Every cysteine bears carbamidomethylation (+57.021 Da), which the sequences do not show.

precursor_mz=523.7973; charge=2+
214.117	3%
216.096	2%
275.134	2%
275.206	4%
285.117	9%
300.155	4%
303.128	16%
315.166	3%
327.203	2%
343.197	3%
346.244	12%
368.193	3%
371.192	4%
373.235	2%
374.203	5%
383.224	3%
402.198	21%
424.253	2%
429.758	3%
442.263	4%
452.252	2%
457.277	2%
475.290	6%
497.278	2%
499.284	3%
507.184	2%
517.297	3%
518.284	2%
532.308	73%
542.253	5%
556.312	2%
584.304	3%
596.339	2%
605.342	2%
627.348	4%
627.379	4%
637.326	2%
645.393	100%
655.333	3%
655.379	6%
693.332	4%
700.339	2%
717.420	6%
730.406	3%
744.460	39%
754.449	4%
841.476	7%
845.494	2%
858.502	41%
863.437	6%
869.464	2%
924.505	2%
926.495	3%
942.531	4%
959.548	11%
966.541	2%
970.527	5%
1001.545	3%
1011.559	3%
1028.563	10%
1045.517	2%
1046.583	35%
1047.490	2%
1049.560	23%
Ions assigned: 214.117 (int NV), 216.096 (int TN), 275.134 (a3), 275.206 (y2), 285.117 (b3-H2O), 300.155 (int LGE), 303.128 (b3), 315.166 (int TNV), 327.203 (int NVL), 346.244 (y3), 371.192 (int LGEA), 374.203 (a4), 402.198 (b4), 429.758 (y8^2+), 457.277 (y4-H2O), 475.290 (y4), 497.278 (b5-H2O), 532.308 (y5), 627.379 (y6-H2O), 645.393 (y6), 744.460 (y7), 841.476 (y8-NH3), 858.502 (y8), 942.531 (y9-NH3), 959.548 (y9), 1046.583 (parent)
Best match: STNVLGEAKK, 0.99
PTMs: none
Calculated monoisotopic mass: 1045.5768 Da
Mass error: +3.1 ppm
Termini: one end was not made by the enzyme
Stretches of unproven order: none

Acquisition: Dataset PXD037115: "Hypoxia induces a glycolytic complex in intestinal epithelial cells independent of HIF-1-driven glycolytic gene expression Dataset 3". The sample material stems from Homo sapiens. Sample details: strain: Caco-2; material: cells. The enzyme used for digestion was trypsin. Tandem mass spectra were obtained on Q Exactive. Processing: isotope clusters collapsed and converted to charge 1; other peaks left as measured.